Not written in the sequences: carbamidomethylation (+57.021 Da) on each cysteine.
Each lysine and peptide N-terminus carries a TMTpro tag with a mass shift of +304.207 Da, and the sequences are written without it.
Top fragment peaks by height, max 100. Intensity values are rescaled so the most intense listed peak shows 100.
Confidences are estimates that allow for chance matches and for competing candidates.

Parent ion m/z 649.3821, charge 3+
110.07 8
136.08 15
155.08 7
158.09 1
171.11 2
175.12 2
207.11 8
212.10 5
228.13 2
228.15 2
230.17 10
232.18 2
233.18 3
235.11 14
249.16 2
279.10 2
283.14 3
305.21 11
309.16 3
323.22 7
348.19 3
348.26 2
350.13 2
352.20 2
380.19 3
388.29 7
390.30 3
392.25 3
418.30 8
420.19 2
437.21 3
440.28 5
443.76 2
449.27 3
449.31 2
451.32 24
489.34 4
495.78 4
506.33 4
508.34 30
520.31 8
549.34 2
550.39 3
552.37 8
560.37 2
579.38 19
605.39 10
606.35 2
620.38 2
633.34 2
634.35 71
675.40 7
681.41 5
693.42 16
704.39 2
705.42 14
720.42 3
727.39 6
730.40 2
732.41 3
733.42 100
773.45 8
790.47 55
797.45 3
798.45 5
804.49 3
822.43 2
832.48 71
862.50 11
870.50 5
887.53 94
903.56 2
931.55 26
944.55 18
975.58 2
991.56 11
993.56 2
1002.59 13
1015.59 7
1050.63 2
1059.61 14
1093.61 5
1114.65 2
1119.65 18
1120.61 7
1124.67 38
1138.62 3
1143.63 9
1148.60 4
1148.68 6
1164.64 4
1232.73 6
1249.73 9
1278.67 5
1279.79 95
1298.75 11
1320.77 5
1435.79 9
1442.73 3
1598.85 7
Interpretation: SGANVVVAGPPNAGK
Confidence in the match: firm, 99%
Formula: C73[13C]14H146N20[15N]4O25 | Mass error: +0.1 ppm | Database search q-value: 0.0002 | Observed mass: 1945.124 Da | Residues whose order the peaks leave open: none
Peak labels: 155.08 internal GP | 171.11 internal VA | 212.10 internal PN | 228.13 internal VAG | 283.14 internal PNA | 305.21 cleaved tag | 309.16 internal PPN | 380.19 internal PPNA | 392.25 b1 | 437.21 internal PPNAG | 449.27 b2 | 451.32 y1 | 508.34 y2 | 520.31 b3 | 579.38 y3 | 606.35 a4 | 634.35 b4 | 693.42 y4 | 705.42 a5 | 733.42 b5 | 773.45 y5-NH3 | 790.47 y5 | 804.49 a6 | 832.48 b6 | 870.50 y6-NH3 | 887.53 y6 | 903.56 a7 | 931.55 b7 | 944.55 y7 | 1002.59 b8 | 1015.59 y8 | 1059.61 b9 | 1114.65 y9

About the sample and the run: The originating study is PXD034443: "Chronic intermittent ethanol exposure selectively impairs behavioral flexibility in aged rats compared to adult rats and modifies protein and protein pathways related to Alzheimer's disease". The origin of the sample is Rattus norvegicus. Conditions of this sample: material: hippocampus; time: young adult (8 weeks old at start); tmt mix: ethanol gavage and water gavage rats; fraction: 7. Proteins were digested with trypsin. Tandem mass spectra were obtained on Q Exactive HF.